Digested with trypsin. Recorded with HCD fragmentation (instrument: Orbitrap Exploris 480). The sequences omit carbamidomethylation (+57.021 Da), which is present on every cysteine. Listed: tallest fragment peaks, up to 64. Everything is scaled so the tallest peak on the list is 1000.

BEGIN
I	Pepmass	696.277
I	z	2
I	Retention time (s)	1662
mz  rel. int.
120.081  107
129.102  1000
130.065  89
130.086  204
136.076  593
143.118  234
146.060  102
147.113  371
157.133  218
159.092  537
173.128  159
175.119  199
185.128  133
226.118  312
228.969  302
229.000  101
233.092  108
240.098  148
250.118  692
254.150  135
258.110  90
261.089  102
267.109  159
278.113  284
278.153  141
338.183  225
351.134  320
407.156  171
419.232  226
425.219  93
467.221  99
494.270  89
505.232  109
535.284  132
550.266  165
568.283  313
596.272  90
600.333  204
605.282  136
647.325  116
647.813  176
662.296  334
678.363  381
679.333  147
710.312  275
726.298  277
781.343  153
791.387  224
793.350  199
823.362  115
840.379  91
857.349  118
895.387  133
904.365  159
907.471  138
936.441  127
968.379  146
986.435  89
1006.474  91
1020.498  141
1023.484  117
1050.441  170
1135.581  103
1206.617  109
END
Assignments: 129.102 -> y1-H2O+, 130.086 -> y1-NH3+, 136.076 -> immonium Y, 147.113 -> y1+, 250.118 -> a2+, 261.089 -> b2-NH3+, 278.113 -> b2+, 278.153 -> y2+, 407.156 -> b3+, 968.379 -> y8-NH3+, 1050.441 -> y9-CH4SO+
Best candidate: NYEQM[+15.9949]GPM[+15.9949]MMK - low; else NYEQMGPM[+15.9949]M[+15.9949]MK - very low; else NYEQM[+15.9949]GPMM[+15.9949]MK - very low
Same sequence; the site is what is uncertain.